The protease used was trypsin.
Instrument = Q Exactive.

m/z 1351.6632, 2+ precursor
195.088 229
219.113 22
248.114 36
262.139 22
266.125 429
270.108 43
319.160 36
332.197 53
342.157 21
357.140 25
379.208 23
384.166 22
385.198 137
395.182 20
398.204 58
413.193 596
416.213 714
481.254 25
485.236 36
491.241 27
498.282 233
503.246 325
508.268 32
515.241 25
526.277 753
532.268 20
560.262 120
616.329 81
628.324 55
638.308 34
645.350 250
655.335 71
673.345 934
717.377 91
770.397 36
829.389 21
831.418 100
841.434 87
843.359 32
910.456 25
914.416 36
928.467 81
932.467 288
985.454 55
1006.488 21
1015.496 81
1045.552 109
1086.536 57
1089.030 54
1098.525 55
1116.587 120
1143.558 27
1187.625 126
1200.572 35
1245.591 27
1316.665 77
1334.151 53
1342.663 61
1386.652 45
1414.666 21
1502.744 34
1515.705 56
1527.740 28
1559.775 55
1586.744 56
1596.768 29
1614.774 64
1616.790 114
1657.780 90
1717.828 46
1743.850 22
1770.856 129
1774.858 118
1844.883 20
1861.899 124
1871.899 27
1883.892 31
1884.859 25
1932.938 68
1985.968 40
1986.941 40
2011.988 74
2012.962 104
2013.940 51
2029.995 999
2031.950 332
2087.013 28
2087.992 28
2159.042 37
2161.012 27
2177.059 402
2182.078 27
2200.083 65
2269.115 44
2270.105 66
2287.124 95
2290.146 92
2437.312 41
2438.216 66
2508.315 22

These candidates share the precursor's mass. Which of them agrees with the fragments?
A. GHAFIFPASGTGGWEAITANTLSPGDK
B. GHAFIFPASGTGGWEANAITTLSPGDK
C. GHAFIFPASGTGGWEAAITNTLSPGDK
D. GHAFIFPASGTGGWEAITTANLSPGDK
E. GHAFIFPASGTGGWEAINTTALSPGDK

Option C. b and y ions with a match: 41 for A, 39 for B, 46 for C, 37 for D and 37 for E.

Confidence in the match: 0.99
What each peak is: 2029.995 (y21); 673.345 (b6); 526.277 (b5); 416.213 (y4); 413.193 (b4); 266.125 (b3); 2177.059 (y22); 503.246 (y5); 932.467 (y9); 645.350 (a6); 498.282 (a5); 195.088 (b2); 385.198 (a4); 1770.856 (b18); 1187.625 (y12); 1861.899 (y19); 1116.587 (y11); 1774.858 (y18); 1616.790 (y16); 1045.552 (y10); 2012.962 (y21-NH3); 831.418 (y8); 2287.124 (b23); 2290.146 (y23); 717.377 (y7); 1657.780 (b17); 841.434 (b8); 1015.496 (y21(2+)); 616.329 (y6); 928.467 (b9); 1316.665 (y13); 2011.988 (y21-H2O); 655.335 (b6-H2O); 1932.938 (y20); 2270.105 (b23-NH3); 2200.083 (b22); 1342.663 (p-H2O(2+)); 398.204 (y4-H2O); 1086.536 (b11); 1586.744 (b16); 1515.705 (b15); 1559.775 (y15); 1089.030 (y22(2+)); 332.197 (internal AFI); 1717.828 (y17); 1386.652 (b14); 2269.115 (b23-H2O); 270.108 (internal PGD); 1985.968 (b20); 2159.042 (y22-H2O); 770.397 (b7); 248.114 (b3-H2O); 485.236 (y5-H2O); 319.160 (y3); 1200.572 (b13); 1502.744 (y14); 508.268 (b5-H2O); 2087.013 (b21); 2182.078 (b22-H2O); 1871.899 (b19); 1143.558 (b12); 910.456 (b9-H2O); 357.140 (internal SPGD); 219.113 (internal AF); 262.139 (y2); 1006.488 (y21-H2O(2+)); 829.389 (b17(2+)); 1844.883 (y19-NH3); 395.182 (b4-H2O)